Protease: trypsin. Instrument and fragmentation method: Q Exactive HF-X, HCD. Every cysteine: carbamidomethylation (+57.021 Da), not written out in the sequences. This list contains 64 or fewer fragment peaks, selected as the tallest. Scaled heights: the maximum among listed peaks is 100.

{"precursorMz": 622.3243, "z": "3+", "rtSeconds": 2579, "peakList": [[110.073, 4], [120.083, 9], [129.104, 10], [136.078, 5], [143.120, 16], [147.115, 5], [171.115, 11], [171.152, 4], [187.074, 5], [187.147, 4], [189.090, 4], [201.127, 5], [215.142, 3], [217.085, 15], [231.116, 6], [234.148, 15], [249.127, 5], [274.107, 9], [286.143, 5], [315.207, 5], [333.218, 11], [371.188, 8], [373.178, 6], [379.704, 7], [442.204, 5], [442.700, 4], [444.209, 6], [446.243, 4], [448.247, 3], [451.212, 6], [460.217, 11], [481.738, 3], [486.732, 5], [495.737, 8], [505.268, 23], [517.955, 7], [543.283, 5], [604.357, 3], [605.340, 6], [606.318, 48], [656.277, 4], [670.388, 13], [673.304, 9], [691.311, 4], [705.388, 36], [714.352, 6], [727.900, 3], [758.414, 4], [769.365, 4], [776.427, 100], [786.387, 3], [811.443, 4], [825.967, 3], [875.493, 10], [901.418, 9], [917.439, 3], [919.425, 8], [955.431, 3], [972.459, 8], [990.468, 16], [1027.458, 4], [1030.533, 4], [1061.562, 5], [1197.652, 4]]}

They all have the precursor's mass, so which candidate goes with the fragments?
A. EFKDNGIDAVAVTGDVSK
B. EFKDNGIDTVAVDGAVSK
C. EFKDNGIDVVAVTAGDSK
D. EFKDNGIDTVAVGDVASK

EFKDNGIDAVAVTGDVSK, choice A.

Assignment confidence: 99%
Ions assigned: y1 = 147.12 | y2 = 234.15 | y3 = 333.22 | y4 = 448.25 | y5 = 505.27 | y6 = 606.32 | y7 = 705.39 | y8 = 776.43 | y9 = 875.49 | y11 = 1061.56 | b6 = 691.31 | b8 = 919.43 | b8++ = 460.22 | b9 = 990.47 | b9++ = 495.74 | y1-H2O = 129.10 | y3-H2O = 315.21 | y8-H2O = 758.41 | b6-H2O = 673.30 | b7-H2O = 786.39 | b8-H2O = 901.42 | b8-H2O++ = 451.21 | b9-H2O = 972.46 | b9-H2O++ = 486.73 | a2 = 249.13 | internal-GI-CO = 143.12 | internal-GI = 171.12 | internal-DA = 187.07 | internal-VT = 201.13 | internal-TGD = 274.11 | internal-GID = 286.14 | internal-VTGD = 373.18 | imm(F) = 120.08